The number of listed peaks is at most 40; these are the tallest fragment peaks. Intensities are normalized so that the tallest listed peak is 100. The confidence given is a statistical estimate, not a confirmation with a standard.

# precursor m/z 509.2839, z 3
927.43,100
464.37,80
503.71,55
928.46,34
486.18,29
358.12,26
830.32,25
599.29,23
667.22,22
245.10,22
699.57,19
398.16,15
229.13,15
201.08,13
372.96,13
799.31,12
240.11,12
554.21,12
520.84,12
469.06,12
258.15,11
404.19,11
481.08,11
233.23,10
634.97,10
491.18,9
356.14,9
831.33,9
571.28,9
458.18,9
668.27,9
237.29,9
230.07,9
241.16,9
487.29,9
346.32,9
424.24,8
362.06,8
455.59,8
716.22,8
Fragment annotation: 398.16 [y4]; 554.21 [y5 +R]; 667.22 [y6 +L]; 830.32 [y7 +Y]; 927.43 [y8 +P]; 464.37 [y8(2+)]; 520.84 [y9(2+) +L]; 634.97 [y11(2+) +DI]; 699.57 [y12(2+) +E]; 258.15 [b2 +KE]; 372.96 [b3 +D]; 486.18 [b4 +I]; 599.29 [b5 +L]; 240.11 [b2-H2O]; 356.14 [b3-NH3]; 458.18 [a4]; 571.28 [a5]; 487.29 [b4 iso1]; 668.27 [y6 iso1]; 831.33 [y7 iso1]; 928.46 [y8 iso1]
Interpretation: KEDILPYLRPD[Dehydrated]GK 0.85
Chemical formula: C70H112N18O20
Error: -0.1 ppm
Matched intensity: 64%
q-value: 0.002
Source protein: S-adenosylmethionine synthase (metK, P54419)
Residues: 167-179
Species: Bacillus subtilis
Measured neutral mass: 1524.830 Da

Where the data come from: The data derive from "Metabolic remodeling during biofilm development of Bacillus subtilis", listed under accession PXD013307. The sample material stems from Bacillus subtilis subsp. subtilis NCIB 3610 = ATCC 6051 = DSM 10. The enzyme used for digestion was trypsin. Note that fragmentation was by HCD. Low-resolution MS/MS; allow 0.5 m/z on fragment masses.